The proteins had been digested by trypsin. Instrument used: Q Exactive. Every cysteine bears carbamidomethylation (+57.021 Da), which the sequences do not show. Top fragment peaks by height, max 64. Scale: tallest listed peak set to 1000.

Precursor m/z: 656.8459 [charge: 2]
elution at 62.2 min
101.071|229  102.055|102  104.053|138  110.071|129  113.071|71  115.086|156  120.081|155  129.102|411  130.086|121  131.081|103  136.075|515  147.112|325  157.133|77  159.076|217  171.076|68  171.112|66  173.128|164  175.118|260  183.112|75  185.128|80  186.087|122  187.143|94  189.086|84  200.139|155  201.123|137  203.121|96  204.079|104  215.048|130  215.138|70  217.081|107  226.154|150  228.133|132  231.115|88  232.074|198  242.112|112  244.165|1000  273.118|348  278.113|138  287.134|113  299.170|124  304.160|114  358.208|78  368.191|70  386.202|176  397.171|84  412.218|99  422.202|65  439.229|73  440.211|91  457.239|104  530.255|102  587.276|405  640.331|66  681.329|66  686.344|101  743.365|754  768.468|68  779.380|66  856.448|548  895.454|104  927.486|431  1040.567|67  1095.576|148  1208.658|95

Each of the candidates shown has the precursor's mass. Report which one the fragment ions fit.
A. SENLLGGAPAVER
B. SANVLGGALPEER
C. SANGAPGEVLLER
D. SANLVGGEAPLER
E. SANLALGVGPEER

Best fit: E
Count of matched b and y ions: 3 for A, 7 for B, 5 for C, 7 for D and 13 for E.

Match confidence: near certain
Peak identities: 102.055 is immonium E, 131.081 is a2, 159.076 is b2, 175.118 is y1, 273.118 is b3, 287.134 is y2-NH3, 299.170 is int. ANL, 304.160 is y2, 358.208 is a4, 368.191 is b4-H2O, 386.202 is b4, 439.229 is b5-H2O, 440.211 is b5-NH3, 457.239 is b5, 530.255 is y4, 587.276 is y5, 686.344 is y6, 743.365 is y7, 856.448 is y8, 927.486 is y9, 1040.567 is y10